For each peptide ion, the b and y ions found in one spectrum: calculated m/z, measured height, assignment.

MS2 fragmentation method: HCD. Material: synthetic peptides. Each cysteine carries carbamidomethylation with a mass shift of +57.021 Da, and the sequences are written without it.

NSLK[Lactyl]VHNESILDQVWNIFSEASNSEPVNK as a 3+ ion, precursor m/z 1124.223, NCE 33
```text
147.1128 | 12 = y1
202.0822 | 5 = b2
258.1448 | 4 = b4++
261.1557 | 34 = y2
315.1663 | 12 = b3
360.2242 | 5 = y3
457.2769 | 100 = y4
515.2824 | 7 = b4
541.2673 | 7 = b9++
586.3195 | 6 = y5
597.8093 | 8 = b10++
654.3513 | 7 = b11++
673.3515 | 11 = y6
711.8648 | 12 = b12++
775.8941 | 8 = b13++
787.3945 | 7 = y7
825.4283 | 16 = b14++
865.4526 | 11 = b7
874.4265 | 21 = y8
918.4680 | 10 = b15++
945.4636 | 16 = y9
994.4952 | 12 = b8
1032.0315 | 8 = b17++
1074.5062 | 9 = y10
1081.5272 | 14 = b9
1161.5382 | 28 = y11
1194.6113 | 27 = b10
1307.6954 | 17 = b11
1308.6067 | 43 = y12
1310.6299 | 6 = y23++
1349.6591 | 6 = b23++
1421.6907 | 8 = y13
1422.7223 | 18 = b12
1535.7336 | 7 = y14
1550.7809 | 11 = b13
1649.8494 | 17 = b14
1721.8130 | 6 = y15
```

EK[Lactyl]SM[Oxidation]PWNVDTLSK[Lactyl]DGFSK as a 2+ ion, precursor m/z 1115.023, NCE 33
```text
147.1128 | 13 = y1
234.1448 | 33 = y2
330.1660 | 43 = b2
381.2133 | 8 = y3
417.1980 | 53 = b3
438.2347 | 68 = y4
553.2617 | 51 = y5
564.2334 | 13 = b4
585.2878 | 4 = y10++
695.3214 | 10 = b11++
753.3777 | 35 = y6
833.4096 | 21 = y14++
840.4098 | 95 = y7
847.3655 | 3 = b6
953.4938 | 29 = y8
1054.5415 | 60 = y9
1060.4768 | 4 = b8
1169.5685 | 100 = y10
1268.6368 | 47 = y11
1382.6798 | 64 = y12
1568.7592 | 12 = y13
1665.8119 | 78 = y14
```

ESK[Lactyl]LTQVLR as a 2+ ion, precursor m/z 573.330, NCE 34
```text
175.1190 | 22 = y1
217.0819 | 2 = b2
288.2030 | 16 = y2
387.2714 | 14 = y3
417.1980 | 10 = b3
465.2926 | 2 = y7++
515.3300 | 24 = y4
530.2820 | 1 = b4
616.3777 | 100 = y5
729.4617 | 76 = y6
759.3883 | 1 = b6
929.5778 | 13 = y7
1016.6099 | 2 = y8
```

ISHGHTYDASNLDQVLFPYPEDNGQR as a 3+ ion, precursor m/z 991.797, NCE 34
```text
175.1190 | 9 = y1
201.1234 | 8 = b2
303.1775 | 2 = y2
338.1823 | 2 = b3
360.1990 | 1 = y3
408.1858 | 8 = y7++
456.2039 | 2 = b8++
474.2419 | 25 = y4
489.7174 | 1 = y8++
491.7225 | 5 = b9++
532.2626 | 4 = b5
535.2385 | 3 = b10++
538.2438 | 2 = y9++
589.2689 | 6 = y5
592.2599 | 20 = b11++
611.7780 | 5 = y10++
633.3104 | 3 = b6
648.8020 | 10 = b12++
706.3155 | 22 = b13++
718.3115 | 3 = y6
770.3448 | 17 = b14++
796.3737 | 3 = b7
815.3642 | 37 = y7
819.8790 | 7 = b15++
876.4210 | 2 = b16++
911.4006 | 8 = b8
978.4276 | 7 = y8
982.4377 | 10 = b9
1069.4697 | 4 = b10
1075.4803 | 100 = y9
1183.5127 | 8 = b11
1222.5487 | 35 = y10
1296.5967 | 4 = b12
1335.6328 | 22 = y11
1411.6237 | 11 = b13
1434.7012 | 2 = y12
1539.6823 | 4 = b14
```

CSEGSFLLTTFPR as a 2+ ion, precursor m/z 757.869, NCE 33
```text
175.1190 | 13 = y1
248.0699 | 33 = b2
272.1717 | 30 = y2
377.1125 | 20 = b3
419.2401 | 18 = y3
434.1340 | 5 = b4
520.2878 | 24 = y4
521.1660 | 3 = b5
621.3355 | 72 = y5
668.2344 | 3 = b6
734.4196 | 85 = y6
781.3185 | 2 = b7
847.5036 | 71 = y7
894.4026 | 1 = b8
994.5720 | 65 = y8
1081.6040 | 39 = y9
1138.6255 | 100 = y10
1267.6681 | 63 = y11
1354.7002 | 21 = y12
```

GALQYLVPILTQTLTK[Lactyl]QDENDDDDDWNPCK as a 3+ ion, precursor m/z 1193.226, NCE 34
```text
147.1128 | 16 = y1
242.1499 | 100 = b3
370.2085 | 30 = b4
533.2719 | 43 = b5
646.3559 | 36 = b6
745.4243 | 42 = b7
```